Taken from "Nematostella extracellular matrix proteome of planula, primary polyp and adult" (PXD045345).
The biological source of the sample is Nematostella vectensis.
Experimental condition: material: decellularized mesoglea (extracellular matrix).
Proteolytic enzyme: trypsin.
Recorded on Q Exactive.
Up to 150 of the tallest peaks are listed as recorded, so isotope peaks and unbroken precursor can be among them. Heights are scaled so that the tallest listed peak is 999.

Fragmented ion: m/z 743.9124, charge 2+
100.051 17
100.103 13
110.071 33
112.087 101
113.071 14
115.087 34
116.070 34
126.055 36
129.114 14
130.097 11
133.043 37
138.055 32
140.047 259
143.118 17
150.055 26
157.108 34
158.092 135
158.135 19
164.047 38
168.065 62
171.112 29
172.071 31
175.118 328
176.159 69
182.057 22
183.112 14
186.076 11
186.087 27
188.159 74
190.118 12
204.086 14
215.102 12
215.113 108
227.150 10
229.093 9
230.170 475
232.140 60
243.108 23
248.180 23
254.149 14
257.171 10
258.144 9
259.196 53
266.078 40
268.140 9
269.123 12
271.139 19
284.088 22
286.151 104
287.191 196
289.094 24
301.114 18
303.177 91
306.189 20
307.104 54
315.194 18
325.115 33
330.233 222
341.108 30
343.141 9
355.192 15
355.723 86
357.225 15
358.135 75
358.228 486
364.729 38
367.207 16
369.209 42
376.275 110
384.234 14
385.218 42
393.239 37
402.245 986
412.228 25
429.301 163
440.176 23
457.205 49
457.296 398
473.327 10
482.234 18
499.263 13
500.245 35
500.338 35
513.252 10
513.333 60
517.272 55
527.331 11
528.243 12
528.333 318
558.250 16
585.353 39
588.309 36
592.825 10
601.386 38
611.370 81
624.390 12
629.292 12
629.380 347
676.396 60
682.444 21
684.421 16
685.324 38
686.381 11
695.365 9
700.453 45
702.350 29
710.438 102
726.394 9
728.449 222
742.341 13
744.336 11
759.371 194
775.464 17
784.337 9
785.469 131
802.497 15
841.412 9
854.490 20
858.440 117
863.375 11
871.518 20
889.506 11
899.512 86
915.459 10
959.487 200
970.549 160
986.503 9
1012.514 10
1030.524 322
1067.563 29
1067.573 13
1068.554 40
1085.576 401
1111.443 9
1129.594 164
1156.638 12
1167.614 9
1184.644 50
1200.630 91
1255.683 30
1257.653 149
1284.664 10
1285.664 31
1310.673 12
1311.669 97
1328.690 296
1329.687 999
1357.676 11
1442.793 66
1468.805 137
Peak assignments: y1+ = 175.118, y2+ = 232.140, y3+ = 303.177, y4+ = 402.245, y5+ = 517.272, y6+ = 588.309, y7+ = 702.350, y8+ = 759.371, y9+ = 858.440, y10+ = 959.487, y11+ = 1030.524, y12+ = 1129.594, y13+ = 1200.630, b1+ = 287.191, b2+ = 358.228, b3+ = 457.296, b4+ = 528.333, b5+ = 629.380, b6+ = 728.449, b7+ = 785.469, b8+ = 899.512, b9+ = 970.549, b10+ = 1085.576, b11+ = 1184.644, b12+ = 1255.683, y1-H2O+ = 157.108, y1-NH3+ = 158.092, y2-NH3+ = 215.113, y3-NH3+ = 286.151, y4-H2O+ = 384.234, y4-NH3+ = 385.218, y5-H2O+ = 499.263, y5-NH3+ = 500.245, y7-NH3+ = 685.324, y9-NH3+ = 841.412, y11-H2O+ = 1012.514, b5-H2O+ = 611.370, b6-H2O+ = 710.438, b10-H2O+ = 1067.563, b10-NH3+ = 1068.554, b11-NH3+ = 1167.614, a1+ = 259.196, a2+ = 330.233, a3+ = 429.301, a4+ = 500.338, a5+ = 601.386, a6+ = 700.453, a8+ = 871.518, internal-AV-CO = 143.118, internal-AV = 171.112, internal-GN = 172.071, internal-NA = 186.087, internal-DV = 215.102, internal-GNA = 243.108, internal-TVG = 258.144, internal-VGN = 271.139, internal-NAD = 301.114, internal-GNAD = 358.135, immonium R-NH3 = 112.087, immonium R = 129.114, tag ion = 230.170
Hits:
- [+229.1629]-GAVATVGNADVAGR 0.99
Calculated mass: 1485.8102 Da | Error: +0.0 ppm | Share of listed intensity explained: 66% | Backbone bonds with an ion: 13 of 13 | Organism: Nematostella vectensis | Residues the ladder does not order: none